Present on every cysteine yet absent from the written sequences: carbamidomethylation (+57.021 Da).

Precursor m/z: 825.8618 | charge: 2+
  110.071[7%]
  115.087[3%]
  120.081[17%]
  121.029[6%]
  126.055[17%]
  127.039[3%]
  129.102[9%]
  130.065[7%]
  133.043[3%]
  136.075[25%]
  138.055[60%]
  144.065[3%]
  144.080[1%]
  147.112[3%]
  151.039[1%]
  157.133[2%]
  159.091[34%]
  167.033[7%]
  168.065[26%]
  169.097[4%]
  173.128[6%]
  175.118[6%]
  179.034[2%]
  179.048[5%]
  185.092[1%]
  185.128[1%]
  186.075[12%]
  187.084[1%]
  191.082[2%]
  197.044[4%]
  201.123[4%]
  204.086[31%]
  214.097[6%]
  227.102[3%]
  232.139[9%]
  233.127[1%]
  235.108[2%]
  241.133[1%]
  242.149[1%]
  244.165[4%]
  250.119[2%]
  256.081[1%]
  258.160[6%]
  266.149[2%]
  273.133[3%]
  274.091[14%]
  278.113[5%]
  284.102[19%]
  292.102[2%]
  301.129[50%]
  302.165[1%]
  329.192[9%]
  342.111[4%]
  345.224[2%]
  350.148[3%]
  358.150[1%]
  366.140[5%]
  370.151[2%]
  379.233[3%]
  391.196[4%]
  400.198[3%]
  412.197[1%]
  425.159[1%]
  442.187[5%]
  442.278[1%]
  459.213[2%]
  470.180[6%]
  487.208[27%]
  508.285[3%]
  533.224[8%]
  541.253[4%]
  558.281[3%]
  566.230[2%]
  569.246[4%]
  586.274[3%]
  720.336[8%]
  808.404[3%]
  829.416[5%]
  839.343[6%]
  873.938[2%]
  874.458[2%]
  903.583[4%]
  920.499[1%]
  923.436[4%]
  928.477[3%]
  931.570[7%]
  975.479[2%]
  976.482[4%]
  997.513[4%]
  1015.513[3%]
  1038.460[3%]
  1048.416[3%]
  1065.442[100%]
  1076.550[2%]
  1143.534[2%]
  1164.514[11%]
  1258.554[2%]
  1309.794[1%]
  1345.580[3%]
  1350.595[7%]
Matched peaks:
mz,ion
1065.442,y9
301.129,b2
159.091,immonium W
487.208,b3
284.102,b2-NH3
1164.514,y10
533.224,y9^2+
1350.595,y11
175.118,y1
839.343,y7
470.180,b3-NH3
569.246,b4-NH3
133.043,immonium C(cam)
273.133,a2
558.281,a4
400.198,internal-NWV
586.274,b4
1048.416,y9-NH3
566.230,y5
459.213,a3
Candidate: WNWVPECLSCGSR (0.99)
Modified residues: only the fixed ones | Calculated mass: 1649.7079 Da | Precursor mass error: +0.7 ppm | Share of listed intensity explained: 40% | Taxon: Homo sapiens

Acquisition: The sample was prepared from Homo sapiens. Sample conditions: material: urine; clinical group: healthy; extract: protein fraction (ultrafiltration retentate, digested); fraction: fraction 6; method: LC-MS/MS, Q Exactive. Spectra were acquired by HCD fragmentation.